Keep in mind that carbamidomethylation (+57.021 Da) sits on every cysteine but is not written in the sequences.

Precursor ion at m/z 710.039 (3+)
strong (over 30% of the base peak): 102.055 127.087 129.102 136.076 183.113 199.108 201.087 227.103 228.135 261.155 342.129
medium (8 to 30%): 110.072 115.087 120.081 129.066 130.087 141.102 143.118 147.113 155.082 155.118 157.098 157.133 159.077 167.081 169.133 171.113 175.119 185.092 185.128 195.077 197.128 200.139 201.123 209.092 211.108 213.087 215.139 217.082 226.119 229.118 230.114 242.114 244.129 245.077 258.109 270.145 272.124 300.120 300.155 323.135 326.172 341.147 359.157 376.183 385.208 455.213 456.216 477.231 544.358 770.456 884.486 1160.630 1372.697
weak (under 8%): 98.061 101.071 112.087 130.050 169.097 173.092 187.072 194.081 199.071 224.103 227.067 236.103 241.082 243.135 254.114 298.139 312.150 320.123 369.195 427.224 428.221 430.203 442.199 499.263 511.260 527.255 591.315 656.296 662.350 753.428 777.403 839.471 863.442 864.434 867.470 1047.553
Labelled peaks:
  102.055 imm. E
  112.087 imm. R-NH3
  129.102 y1-H2O
  130.087 y1-NH3
  136.076 imm. Y
  147.113 y1
  200.139 a2
  211.108 b2-NH3
  228.135 b2
  544.358 y5
  753.428 y7-NH3
  770.456 y7
  867.470 y8-NH3
  884.486 y8
  1047.553 y9
  1160.630 y10
  1372.697 y12
Best match: LNIGPSSSPDIYNPEAGRIK
P(correct): 0.90
Mods: none | Matched intensity: 27% | Precursor neutral mass: 2127.095 Da | Stretches of unproven order: L1-N2, I3-S8, P9-D10, P14-E15, A16-I19

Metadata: For digestion, trypsin was used. Fragmentation type: HCD.